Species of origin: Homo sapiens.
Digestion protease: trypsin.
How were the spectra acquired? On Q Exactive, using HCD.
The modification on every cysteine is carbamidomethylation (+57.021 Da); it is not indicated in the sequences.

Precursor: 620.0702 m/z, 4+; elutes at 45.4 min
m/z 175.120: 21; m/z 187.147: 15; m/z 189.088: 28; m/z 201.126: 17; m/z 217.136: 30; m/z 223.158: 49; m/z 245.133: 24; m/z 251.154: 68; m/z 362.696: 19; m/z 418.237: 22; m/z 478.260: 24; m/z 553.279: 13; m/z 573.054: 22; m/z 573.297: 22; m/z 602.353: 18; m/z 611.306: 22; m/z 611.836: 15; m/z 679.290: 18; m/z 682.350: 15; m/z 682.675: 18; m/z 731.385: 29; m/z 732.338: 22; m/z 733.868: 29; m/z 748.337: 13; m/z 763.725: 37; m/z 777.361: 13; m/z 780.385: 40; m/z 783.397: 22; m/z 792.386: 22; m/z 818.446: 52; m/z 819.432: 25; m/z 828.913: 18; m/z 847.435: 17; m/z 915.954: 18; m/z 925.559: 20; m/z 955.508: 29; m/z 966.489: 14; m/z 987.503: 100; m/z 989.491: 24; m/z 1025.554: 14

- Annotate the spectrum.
    175.120 y1
  189.088 b2
  478.260 y8^2+
  682.350 y17^3+
  731.385 y18^3+
  733.868 y12^2+
  763.725 y19^3+
  783.397 y13^2+
  818.446 y7
  847.435 y14^2+
  915.954 y15^2+
  955.508 y8
  966.489 y16^2+

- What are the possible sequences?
  TSPFLTHQVFNSYHSETNIVR, probability 0.99

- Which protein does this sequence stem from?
  Glycine dehydrogenase (decarboxylating), mitochondrial (GLDC, P23378), residues 516 to 536.